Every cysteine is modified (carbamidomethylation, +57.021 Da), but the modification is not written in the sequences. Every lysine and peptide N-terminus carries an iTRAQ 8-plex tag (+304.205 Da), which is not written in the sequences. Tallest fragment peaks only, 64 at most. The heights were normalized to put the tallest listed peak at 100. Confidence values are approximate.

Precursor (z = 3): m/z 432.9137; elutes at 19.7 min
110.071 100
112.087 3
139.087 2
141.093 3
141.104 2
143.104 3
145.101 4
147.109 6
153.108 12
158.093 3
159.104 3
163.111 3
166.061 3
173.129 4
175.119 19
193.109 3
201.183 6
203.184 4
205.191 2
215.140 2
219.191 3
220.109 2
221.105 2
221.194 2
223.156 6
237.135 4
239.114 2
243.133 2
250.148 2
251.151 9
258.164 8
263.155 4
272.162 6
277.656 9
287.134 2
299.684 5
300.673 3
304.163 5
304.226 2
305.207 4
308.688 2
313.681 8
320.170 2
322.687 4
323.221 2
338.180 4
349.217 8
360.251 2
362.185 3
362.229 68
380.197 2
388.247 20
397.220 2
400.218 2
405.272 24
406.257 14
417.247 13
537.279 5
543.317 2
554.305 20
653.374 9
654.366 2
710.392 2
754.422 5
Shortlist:
#1 THTVHLER, firm, 99%
Modifications: only the fixed ones
Chemical formula: C49[13C]7H93N18[15N]O16
Monoisotopic mass: 1295.7253 Da
Precursor error: -4.6 ppm
Share of listed intensity explained: 54%
Bonds covered: 7 of 7
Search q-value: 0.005
Cleavage: one end was not made by the enzyme
Order not fixed by the main ion series: none
Explained peaks: imm(H) at 110.071 | imm(R-NH3) at 112.087 | y1-NH3 at 158.093 | y1 at 175.119 | int LE-CO at 215.140 | int HT-H2O at 221.105 | int HL-CO at 223.156 | int VH at 237.135 | int HT at 239.114 | int LE at 243.133 | int HL at 251.151 | b2-H2O++ at 263.155 | b2++ at 272.162 | y4++ at 277.656 | y2-NH3 at 287.134 | y2 at 304.163 | b3-H2O++ at 313.681 | int HTV-H2O at 320.170 | b3++ at 322.687 | int HTV at 338.180 | y3-NH3 at 400.218 | b1 at 406.257 | y3 at 417.247 | y4-NH3 at 537.279 | b2 at 543.317 | y4 at 554.305 | y5 at 653.374 | y6 at 754.422

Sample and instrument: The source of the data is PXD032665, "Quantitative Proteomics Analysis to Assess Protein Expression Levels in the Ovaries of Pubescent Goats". Species sampled: Capra hircus. Recorded for this sample: strain: Anhui white goat; material: ovary; itraq mix: prepubertal and pubertal ovaries. Proteins were proteolysed with trypsin. Acquisition was done on Q Exactive HF.